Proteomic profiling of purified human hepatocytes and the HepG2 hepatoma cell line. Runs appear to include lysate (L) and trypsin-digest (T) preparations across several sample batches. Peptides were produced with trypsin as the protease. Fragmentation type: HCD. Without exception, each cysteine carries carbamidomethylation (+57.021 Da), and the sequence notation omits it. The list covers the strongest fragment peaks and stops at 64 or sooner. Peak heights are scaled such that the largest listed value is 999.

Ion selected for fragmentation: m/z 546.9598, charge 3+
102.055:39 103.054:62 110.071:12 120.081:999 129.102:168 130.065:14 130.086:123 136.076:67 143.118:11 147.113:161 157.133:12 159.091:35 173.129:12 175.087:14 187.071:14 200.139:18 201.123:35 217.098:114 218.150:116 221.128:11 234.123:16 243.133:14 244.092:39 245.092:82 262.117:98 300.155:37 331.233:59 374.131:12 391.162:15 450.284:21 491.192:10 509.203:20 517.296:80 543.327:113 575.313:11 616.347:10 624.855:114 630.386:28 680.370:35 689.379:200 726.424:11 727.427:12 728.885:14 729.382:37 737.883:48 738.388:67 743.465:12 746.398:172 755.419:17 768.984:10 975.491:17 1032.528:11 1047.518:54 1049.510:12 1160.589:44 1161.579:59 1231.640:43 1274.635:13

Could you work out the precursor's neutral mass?
Taking the proton mass 1.00728 off the m/z and then multiplying by 3 gives 1637.858 Da.

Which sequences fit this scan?
FNEYWRLIGELAK
ID confidence: very strong, 99%

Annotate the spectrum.
imm. E = 102.055 | imm. F = 120.081 | y1-H2O = 129.102 | y1-NH3 = 130.086 | imm. Y = 136.076 | y1 = 147.113 | imm. W = 159.091 | GE internal = 187.071 | y2-H2O = 200.139 | y2-NH3 = 201.123 | y2 = 218.150 | a2 = 234.123 | EL internal = 243.133 | NE internal = 244.092 | b2-NH3 = 245.092 | b2 = 262.117 | IGE internal = 300.155 | y3 = 331.233 | b3-NH3 = 374.131 | b3 = 391.162 | y8++ = 450.284 | y5 = 517.296 | y9++ = 543.327 | y10-NH3++ = 616.347 | y10++ = 624.855 | y6 = 630.386 | y11-H2O++ = 680.370 | y11++ = 689.379 | b12-H2O++ = 737.883 | b12-H2O++ 13C = 738.388 | y7 = 743.465 | y12++ = 746.398 | b9-H2O = 1161.579

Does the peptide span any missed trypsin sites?
1 (after R6).

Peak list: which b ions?
b2 and b3.

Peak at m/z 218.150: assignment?
The signal at m/z 218.150 corresponds to y2, namely the last 2 residues (AK), charge 1+.